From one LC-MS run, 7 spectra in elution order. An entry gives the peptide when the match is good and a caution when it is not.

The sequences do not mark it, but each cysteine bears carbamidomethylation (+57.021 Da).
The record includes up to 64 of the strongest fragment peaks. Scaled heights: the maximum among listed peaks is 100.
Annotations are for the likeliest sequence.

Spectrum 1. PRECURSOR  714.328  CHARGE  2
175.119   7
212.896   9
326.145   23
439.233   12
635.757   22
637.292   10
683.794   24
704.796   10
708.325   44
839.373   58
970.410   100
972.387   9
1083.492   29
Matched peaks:
y1 175.119
y6 637.292
y7 708.325
y8 839.373
y9 970.410
y10 1083.492
b5-H2O 326.145
b6-H2O 439.233
Top hit: AGGGTIMMASNSSSR picked at isotope +1
Posterior probability: 90%
Bonds covered: 6 of 14; Taxon: Brucella abortus

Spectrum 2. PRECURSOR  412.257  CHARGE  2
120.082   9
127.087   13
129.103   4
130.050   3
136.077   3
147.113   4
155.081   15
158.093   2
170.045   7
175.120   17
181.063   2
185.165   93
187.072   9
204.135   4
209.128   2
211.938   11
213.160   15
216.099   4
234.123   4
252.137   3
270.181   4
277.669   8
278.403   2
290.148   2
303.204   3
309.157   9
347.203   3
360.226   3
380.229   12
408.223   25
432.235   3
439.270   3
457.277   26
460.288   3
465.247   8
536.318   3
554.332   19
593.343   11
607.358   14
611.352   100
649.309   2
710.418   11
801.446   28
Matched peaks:
y1 147.113
y2 204.135
y3 303.204
y4 360.226
y5 457.277
y6 554.332
y6^2 277.669
y7 611.352
y8 710.418
b2 213.160
b3 270.181
y1-H2O 129.103
y8-NH3^2 347.203
a2 185.165
internal GP-CO 127.087
internal GP 155.081
internal GPP 252.137
internal GPPG 309.157
internal PPGVG 408.223
Top hit: LVGPPGVGK
Posterior probability: 99%
Bonds covered: 8 of 8; Taxon: Brucella abortus

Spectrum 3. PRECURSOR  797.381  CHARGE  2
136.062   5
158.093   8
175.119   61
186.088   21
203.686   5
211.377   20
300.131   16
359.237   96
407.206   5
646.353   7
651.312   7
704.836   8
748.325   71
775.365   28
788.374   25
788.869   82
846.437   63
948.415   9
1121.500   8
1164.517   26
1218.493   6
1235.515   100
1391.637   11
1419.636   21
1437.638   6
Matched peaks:
y1 175.119
y3 359.237
y6 646.353
y8 846.437
y13^2 704.836
b2 186.088
b3 300.131
b7 748.325
b12 1235.515
b14 1419.636
y11-NH3 1164.517
y13-NH3 1391.637
b12-NH3 1218.493
a2 158.093
p-H2O^2 788.374
p-NH3^2 788.869
Top hit: NANLPTDAEATDLAR with a sodium ion in place of a proton (+21.982 Da) (unlocalised)
Posterior probability: 40%

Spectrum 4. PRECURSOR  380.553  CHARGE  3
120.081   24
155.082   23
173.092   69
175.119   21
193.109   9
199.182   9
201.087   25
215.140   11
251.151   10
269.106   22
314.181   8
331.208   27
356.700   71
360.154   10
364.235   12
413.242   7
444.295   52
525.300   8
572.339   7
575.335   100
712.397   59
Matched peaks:
y1 175.119
y3 331.208
y4 444.295
y5 575.335
y6 712.397
y6^2 356.700
y7^2 413.242
b2 201.087
y3-NH3 314.181
y9-H2O^2 525.300
a2 173.092
internal IH 251.151
internal HM 269.106
internal LIH 364.235
Top hit: AELIHMIVGR picked at isotope +1
Posterior probability: 99%
Bonds covered: 7 of 9; Taxon: Brucella abortus

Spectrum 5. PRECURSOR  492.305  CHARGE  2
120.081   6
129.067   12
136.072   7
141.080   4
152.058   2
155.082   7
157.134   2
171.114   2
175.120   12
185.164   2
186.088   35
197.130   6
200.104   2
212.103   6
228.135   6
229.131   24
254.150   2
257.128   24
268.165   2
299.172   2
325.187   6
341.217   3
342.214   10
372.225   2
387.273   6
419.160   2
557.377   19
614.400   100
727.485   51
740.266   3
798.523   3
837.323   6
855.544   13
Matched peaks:
y1 175.120
y3 387.273
y5 557.377
y6 614.400
y7 727.485
y8 798.523
y9 855.544
b2 129.067
b3 186.088
b4 257.128
a4 229.131
internal LG 171.114
internal AGA 200.104
internal LGG 228.135
internal GALG 299.172
internal LGGL 341.217
Top hit: GAGALGGLLVR
Posterior probability: 99%
Bonds covered: 7 of 10; Taxon: Brucella abortus

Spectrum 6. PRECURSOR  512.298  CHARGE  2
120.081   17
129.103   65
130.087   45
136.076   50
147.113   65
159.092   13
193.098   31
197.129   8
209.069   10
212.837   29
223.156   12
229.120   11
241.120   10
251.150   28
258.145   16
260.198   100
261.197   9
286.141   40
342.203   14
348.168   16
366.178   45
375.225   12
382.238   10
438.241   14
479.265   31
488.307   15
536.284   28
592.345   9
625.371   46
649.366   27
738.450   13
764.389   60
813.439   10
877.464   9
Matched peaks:
y1 147.113
y2 260.198
y3 375.225
y4 488.307
y5 625.371
y6 738.450
b3 286.141
b5 536.284
b6 649.366
b7 764.389
b8 877.464
y1-H2O 129.103
y1-NH3 130.087
a3 258.145
internal LH-CO 223.156
internal ID 229.120
internal LH 251.150
internal IDL 342.203
internal HID 366.178
internal LHID 479.265
Top hit: N(+0.98)GLLHIDLK
Posterior probability: 98%
Bonds covered: 6 of 8; Taxon: Brucella abortus

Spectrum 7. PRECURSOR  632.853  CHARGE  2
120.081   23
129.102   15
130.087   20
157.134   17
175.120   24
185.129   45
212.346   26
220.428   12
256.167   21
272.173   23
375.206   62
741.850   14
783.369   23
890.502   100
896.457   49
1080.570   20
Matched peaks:
y3 375.206
y7 783.369
y8 896.457
y10 1080.570
b2 185.129
b3 256.167
b9 890.502
y1-H2O 129.102
y1-NH3 130.087
a2 157.134
Top hit: LAAILTVADPMK with a sodium ion in place of a proton (+21.982 Da); the site is not settled
Posterior probability: 40%

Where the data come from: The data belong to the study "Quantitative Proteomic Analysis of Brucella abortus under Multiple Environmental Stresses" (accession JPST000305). Sample organism: Brucella abortus. Conditions of this sample: strain: 104-M; material: cells. Protein cleavage by trypsin. Instrument: Q Exactive.